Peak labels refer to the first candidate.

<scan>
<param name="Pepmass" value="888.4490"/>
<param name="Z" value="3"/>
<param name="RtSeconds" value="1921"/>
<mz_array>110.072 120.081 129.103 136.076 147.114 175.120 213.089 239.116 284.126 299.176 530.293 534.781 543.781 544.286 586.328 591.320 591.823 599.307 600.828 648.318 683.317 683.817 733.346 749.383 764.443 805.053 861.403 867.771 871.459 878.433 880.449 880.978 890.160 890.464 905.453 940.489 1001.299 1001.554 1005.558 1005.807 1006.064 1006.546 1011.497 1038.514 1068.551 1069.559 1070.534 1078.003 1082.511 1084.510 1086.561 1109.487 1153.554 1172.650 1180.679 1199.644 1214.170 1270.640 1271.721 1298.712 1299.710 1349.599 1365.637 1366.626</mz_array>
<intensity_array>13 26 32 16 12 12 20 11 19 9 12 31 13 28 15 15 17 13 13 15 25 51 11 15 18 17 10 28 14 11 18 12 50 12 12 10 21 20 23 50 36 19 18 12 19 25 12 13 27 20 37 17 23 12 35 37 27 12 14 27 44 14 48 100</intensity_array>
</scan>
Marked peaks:
y1 +K: 147.114
y6: 648.318
y10: 1082.511
y11 +A: 1153.554
y13 +PD: 1365.637
y13(2+): 683.317
y17(2+): 861.403
b10: 1086.561
b10(2+): 543.781
b11 +I: 1199.644
b12 +V: 1298.712
y1-H2O: 129.103
b5-H2O(2+): 299.176
b10-H2O: 1068.551
b10-H2O(2+): 534.781
b11-H2O(2+): 591.320
b11-NH3(2+): 591.823
int(PEG): 284.126
imm F: 120.081
b10-H2O isotope: 1069.559
Peptide candidates:
- FPIRTTPEGSIVPDAGFETGTDDLK	90%
Mods: none; Molecular formula: C118H183N29O41; Calculated mass: 2662.3126 Da; Precursor error: +4.7 ppm; Bond coverage: 8 of 24; Source protein: Dissimilatory adenylylsulfate reductase beta subunit (SAMN02745219_03057, A0A1M6L4Y0); Position in protein: 102-126; Neutral mass: 2662.325 Da; Order not fixed by the main ion series: F1-E8, G9-S10, P13-D14, G16-T19, G20-L24

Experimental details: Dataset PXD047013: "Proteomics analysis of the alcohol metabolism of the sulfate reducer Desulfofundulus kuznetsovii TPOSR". The sample is from Desulfofundulus sp. TPOSR. Sample details: strain: TPOSR (DSM 110707); genome: GCF_011393055.1; material: cells; treatment: lactate (20 mM) as electron donor; time: mid-exponential phase. The digesting enzyme was trypsin. The spectra come from Orbitrap Exploris 480, and fragmentation was by HCD.